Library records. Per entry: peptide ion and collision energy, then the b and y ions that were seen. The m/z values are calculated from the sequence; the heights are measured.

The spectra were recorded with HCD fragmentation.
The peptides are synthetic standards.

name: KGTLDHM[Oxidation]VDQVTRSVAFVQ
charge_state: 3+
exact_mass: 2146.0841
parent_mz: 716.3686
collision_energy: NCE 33
147.076 / 100% = y1
186.124 / 1% = b2
246.145 / 23% = y2
258.145 / 1% = b5++
326.674 / 3% = b6++
393.213 / 1% = y3
400.192 / 5% = b7++
400.255 / 1% = b4
449.726 / 1% = b8++
507.240 / 5% = b9++
515.282 / 15% = b5
571.269 / 2% = b10++
620.803 / 2% = b11++
625.330 / 1% = y11++
652.341 / 4% = b6
749.378 / 2% = b13++
792.894 / 4% = b14++
806.452 / 1% = y7
842.428 / 7% = b15++
877.946 / 27% = b16++
907.500 / 3% = y8
951.481 / 23% = b17++
1001.015 / 5% = b18++
1006.568 / 2% = y9
1013.472 / 2% = b9

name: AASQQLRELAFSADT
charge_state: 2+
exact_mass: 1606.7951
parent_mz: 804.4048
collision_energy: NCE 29
120.066 / 12% = y1
143.081 / 10% = b2
230.114 / 4% = b3
235.092 / 50% = y2
358.172 / 3% = b4
378.212 / 1% = b7++
393.162 / 19% = y4
442.733 / 18% = b8++
486.231 / 6% = b5
499.275 / 31% = b9++
534.793 / 32% = b10++
540.230 / 14% = y5
599.315 / 6% = b6
608.328 / 7% = b11++
611.267 / 5% = y6
651.844 / 5% = b12++
687.362 / 1% = b13++
724.351 / 2% = y7
744.876 / 1% = b14++
755.416 / 12% = b7
884.458 / 23% = b8
997.543 / 54% = b9
1009.495 / 9% = y9
1068.580 / 100% = b10
1122.579 / 8% = y10
1215.648 / 68% = b11
1250.638 / 6% = y11
1302.680 / 20% = b12
1373.717 / 16% = b13
1378.696 / 1% = y12
1465.728 / 1% = y13
1488.744 / 3% = b14

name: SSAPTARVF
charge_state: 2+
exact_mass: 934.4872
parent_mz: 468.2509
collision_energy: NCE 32
166.086 / 3% = y1
175.071 / 10% = b2
246.108 / 2% = b3
265.155 / 1% = y2
297.174 / 1% = y5++
336.177 / 1% = b7++
343.161 / 1% = b4
345.700 / 91% = y6++
381.219 / 3% = y7++
421.256 / 2% = y3
492.293 / 17% = y4
593.341 / 45% = y5
671.347 / 1% = b7
690.393 / 100% = y6
761.430 / 15% = y7
770.416 / 1% = b8
848.462 / 1% = y8

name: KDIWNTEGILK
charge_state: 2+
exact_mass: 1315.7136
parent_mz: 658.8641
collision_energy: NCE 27
147.113 / 50% = y1
244.129 / 35% = b2
260.197 / 56% = y2
357.213 / 43% = b3
373.281 / 4% = y3
430.302 / 32% = y4
472.727 / 3% = b8++
480.761 / 1% = y8++
529.269 / 5% = b9++
537.303 / 1% = y9++
543.293 / 15% = b4
559.345 / 12% = y5
585.811 / 1% = b10++
657.336 / 6% = b5
660.393 / 27% = y6
758.383 / 5% = b6
774.436 / 60% = y7
887.426 / 10% = b7
944.447 / 32% = b8
960.515 / 100% = y8
1057.531 / 62% = b9
1073.599 / 56% = y9
1170.615 / 36% = b10
1188.626 / 92% = y10

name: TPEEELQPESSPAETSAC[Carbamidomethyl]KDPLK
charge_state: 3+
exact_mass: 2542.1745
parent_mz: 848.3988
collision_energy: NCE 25
147.113 / 7% = y1
199.108 / 8% = b2
357.250 / 34% = y3
510.263 / 8% = y9++
586.235 / 12% = b5
658.829 / 16% = y12++
699.320 / 14% = b6
745.861 / 9% = y14++
810.383 / 6% = y15++
827.378 / 41% = b7
858.909 / 100% = y16++
922.938 / 18% = y17++
979.480 / 12% = y18++
1044.002 / 16% = y19++
1093.973 / 11% = b20++
1227.538 / 7% = b11